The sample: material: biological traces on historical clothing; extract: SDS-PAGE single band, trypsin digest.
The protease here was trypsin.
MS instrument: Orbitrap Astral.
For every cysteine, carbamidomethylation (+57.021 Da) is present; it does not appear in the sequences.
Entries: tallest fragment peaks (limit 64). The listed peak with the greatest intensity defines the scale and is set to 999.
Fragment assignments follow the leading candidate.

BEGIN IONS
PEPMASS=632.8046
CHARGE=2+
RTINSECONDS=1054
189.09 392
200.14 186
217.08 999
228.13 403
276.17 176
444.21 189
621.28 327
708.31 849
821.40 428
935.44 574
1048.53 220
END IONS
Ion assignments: a2 (189.09); internal LN-CO (200.14); b2 (217.08); internal LN (228.13); y2 (276.17); b4 (444.21); y5 (621.28); y6 (708.31); y7 (821.40); y8 (935.44); y9 (1048.53)
Peptide: SELNLSTDETR [almost certain]
Modifications: none | Molecular formula: C50H85N15O23 | Monoisotopic mass: 1263.5943 Da